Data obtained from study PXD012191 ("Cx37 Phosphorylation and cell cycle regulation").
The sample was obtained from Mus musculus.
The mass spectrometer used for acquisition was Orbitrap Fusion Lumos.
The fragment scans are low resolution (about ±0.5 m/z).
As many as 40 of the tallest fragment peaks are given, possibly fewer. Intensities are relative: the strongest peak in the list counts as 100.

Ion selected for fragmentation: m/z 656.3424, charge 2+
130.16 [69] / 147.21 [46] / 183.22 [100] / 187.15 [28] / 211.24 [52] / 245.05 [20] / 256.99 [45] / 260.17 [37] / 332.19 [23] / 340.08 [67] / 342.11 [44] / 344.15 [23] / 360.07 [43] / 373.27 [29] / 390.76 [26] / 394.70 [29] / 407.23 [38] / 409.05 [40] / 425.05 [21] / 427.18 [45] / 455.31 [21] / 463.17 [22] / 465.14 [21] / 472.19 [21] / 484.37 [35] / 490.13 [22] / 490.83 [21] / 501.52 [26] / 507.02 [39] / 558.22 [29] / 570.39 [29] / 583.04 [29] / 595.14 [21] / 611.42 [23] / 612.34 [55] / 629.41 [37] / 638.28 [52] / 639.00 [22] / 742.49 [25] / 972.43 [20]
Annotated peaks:
y1 147.21
y2 260.17
y3 373.27
y4 501.52
y5 629.41
y6 742.49
y8 972.43
b2 211.24
b3 340.08
b4 455.31
b5 570.39
a2 183.22
Candidates:
1) (-nh3)-QVEDDIQQLLK | 0.99
Precursor error: -1.2 ppm; Bond coverage: 9 of 10; Protein: 26S proteasome regulatory subunit 7 (Psmc2, P46471); Position in protein: 47-57; Organism: Mus musculus; Precursor neutral mass: 1310.670 Da; Residues the ladder does not order: Q1-V2